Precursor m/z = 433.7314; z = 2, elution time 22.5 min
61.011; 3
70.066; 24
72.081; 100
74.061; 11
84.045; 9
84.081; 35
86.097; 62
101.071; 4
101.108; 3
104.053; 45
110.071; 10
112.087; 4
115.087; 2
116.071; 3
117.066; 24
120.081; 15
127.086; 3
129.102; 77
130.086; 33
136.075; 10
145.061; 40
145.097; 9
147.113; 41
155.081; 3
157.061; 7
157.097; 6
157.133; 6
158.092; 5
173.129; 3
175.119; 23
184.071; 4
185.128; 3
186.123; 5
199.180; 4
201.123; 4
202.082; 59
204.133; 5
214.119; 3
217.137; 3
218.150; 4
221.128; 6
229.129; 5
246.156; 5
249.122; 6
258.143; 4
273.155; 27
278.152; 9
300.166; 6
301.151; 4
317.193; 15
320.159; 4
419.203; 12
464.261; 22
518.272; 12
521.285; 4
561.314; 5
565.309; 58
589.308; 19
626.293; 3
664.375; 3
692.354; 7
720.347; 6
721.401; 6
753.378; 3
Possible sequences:
1. SGGVTFAAR as its M+1 isotope (0.90)
Calculated mass: 864.4454 Da; Measured neutral mass: 865.448 Da (M+1 peak); Order not fixed by the main ion series: S1-G2
Peak assignments:
61.011; 3 (none)
70.066; 24 (none)
72.081; 100 (V immonium)
74.061; 11 (T immonium)
84.045; 9 (none)
84.081; 35 (none)
86.097; 62 (none)
101.071; 4 (none)
101.108; 3 (none)
104.053; 45 (none)
110.071; 10 (none)
112.087; 4 (R-NH3 immonium)
115.087; 2 (none)
116.071; 3 (none)
117.066; 24 (a(2))
120.081; 15 (F immonium)
127.086; 3 (none)
129.102; 77 (internal GV-CO)
130.086; 33 (none)
136.075; 10 (none)
145.061; 40 (b(2))
145.097; 9 (none)
147.113; 41 (none)
155.081; 3 (none)
157.061; 7 (none)
157.097; 6 (internal GV)
157.133; 6 (none)
158.092; 5 (y(1)-NH3)
173.129; 3 (internal VT-CO)
175.119; 23 (y(1))
184.071; 4 (b(3)-H2O)
185.128; 3 (none)
186.123; 5 (none)
199.180; 4 (none)
201.123; 4 (internal VT)
202.082; 59 (b(3))
204.133; 5 (none)
214.119; 3 (internal GGV)
217.137; 3 (none)
218.150; 4 (none)
221.128; 6 (internal TF-CO)
229.129; 5 (y(2)-NH3)
246.156; 5 (y(2))
249.122; 6 (internal TF)
258.143; 4 (internal GVT)
273.155; 27 (a(4))
278.152; 9 (none)
300.166; 6 (y(3)-NH3)
301.151; 4 (b(4))
317.193; 15 (y(3))
320.159; 4 (internal TFA)
419.203; 12 (none)
464.261; 22 (y(4))
518.272; 12 (none)
521.285; 4 (none)
561.314; 5 (none)
565.309; 58 (y(5))
589.308; 19 (none)
626.293; 3 (none)
664.375; 3 (y(6))
692.354; 7 (none)
720.347; 6 (none)
721.401; 6 (y(7))
753.378; 3 (none)
Apparently also in the isolation window: RFDVAMK, 2+, precursor 433.73. Ions: y(1) 147.113, y(2) 278.152, b(3) 419.203, b(4) 518.272, b(5) 589.308, b(6) 720.347

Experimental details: The sample was taken from Escherichia coli. Sample details: run type: fraction series; material: cells; pool: peptides of all growth temperatures (37°C and 42°C); extract: high pH reversed-phase peptide fraction. Cleavage enzyme: trypsin. Instrument of acquisition: Q Exactive.